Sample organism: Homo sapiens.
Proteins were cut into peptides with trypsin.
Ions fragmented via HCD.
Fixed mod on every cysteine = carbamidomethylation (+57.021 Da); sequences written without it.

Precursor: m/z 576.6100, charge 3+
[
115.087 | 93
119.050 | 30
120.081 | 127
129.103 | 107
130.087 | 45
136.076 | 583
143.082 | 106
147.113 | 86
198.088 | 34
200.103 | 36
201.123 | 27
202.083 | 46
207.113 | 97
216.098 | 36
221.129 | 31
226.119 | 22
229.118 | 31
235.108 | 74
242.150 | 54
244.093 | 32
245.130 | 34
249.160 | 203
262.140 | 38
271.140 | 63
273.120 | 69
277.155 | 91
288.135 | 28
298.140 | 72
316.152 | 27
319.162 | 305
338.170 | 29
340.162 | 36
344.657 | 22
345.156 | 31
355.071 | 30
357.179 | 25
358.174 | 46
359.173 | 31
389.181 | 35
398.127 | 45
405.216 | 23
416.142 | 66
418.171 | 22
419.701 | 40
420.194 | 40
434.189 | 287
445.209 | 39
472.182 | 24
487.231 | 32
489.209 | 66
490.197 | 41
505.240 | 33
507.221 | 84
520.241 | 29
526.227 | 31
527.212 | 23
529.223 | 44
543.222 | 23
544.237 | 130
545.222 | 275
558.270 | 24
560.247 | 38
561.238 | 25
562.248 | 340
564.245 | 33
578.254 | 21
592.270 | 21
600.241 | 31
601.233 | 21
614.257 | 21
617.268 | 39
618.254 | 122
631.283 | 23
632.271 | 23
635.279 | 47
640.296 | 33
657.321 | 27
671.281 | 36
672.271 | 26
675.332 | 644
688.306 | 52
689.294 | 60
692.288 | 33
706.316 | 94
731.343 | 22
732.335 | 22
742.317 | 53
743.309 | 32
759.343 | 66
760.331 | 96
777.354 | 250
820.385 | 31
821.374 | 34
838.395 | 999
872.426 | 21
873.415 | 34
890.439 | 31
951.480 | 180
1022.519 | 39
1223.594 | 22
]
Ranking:
  AAQSFSNALYLQDGDK [90%]
PTMs: none; Chemical formula: C75H114N20O27; Monoisotopic mass: 1726.8162 Da; Mass error: -4.7 ppm; Intensity explained: 79%; Bond coverage: 14 of 15; Source protein: Outer dynein arm-docking complex subunit 4 (ODAD4, Q96NG3); Protein positions: 32-47; Organism: Homo sapiens; Measured neutral mass: 1726.808 Da
Marked peaks:
| m/z | ion |
|---|---|
| 115.09 | a2 |
| 120.08 | immonium F |
| 129.10 | y1-H2O |
| 130.09 | y1-NH3 |
| 136.08 | immonium Y |
| 143.08 | b2 |
| 147.11 | y1 |
| 198.09 | internal QS-H2O |
| 200.10 | internal AQ |
| 202.08 | internal SN |
| 207.11 | internal SF-CO |
| 216.10 | internal QS |
| 235.11 | internal SF |
| 242.15 | internal LQ |
| 244.09 | internal QD |
| 249.16 | internal LY-CO |
| 262.14 | y2 |
| 271.14 | b3 |
| 273.12 | internal SNA |
| 277.16 | internal LY |
| 319.16 | y3 |
| 338.17 | y6²⁺ |
| 340.16 | b4-H2O |
| 357.18 | internal LQD |
| 358.17 | b4 |
| 405.22 | internal YLQ |
| 416.14 | internal QDGD |
| 419.70 | y7²⁺ |
| 434.19 | y4 |
| 487.23 | b5-H2O |
| 505.24 | b5 |
| 520.24 | internal YLQD |
| 544.24 | y5-H2O |
| 545.22 | y5-NH3 |
| 562.25 | y5 |
| 592.27 | b6 |
| 657.32 | y6-H2O |
| 675.33 | y6 |
| 688.31 | b7-H2O |
| 689.29 | b7-NH3 |
| 706.32 | b7 |
| 759.34 | b8-H2O |
| 760.33 | b8-NH3 |
| 777.35 | b8 |
| 820.39 | y7-H2O |
| 821.37 | y7-NH3 |
| 838.40 | y7 |
| 872.43 | b9-H2O |
| 873.42 | b9-NH3 |
| 890.44 | b9 |
| 951.48 | y8 |
| 1022.52 | y9 |
| 1223.59 | y11 |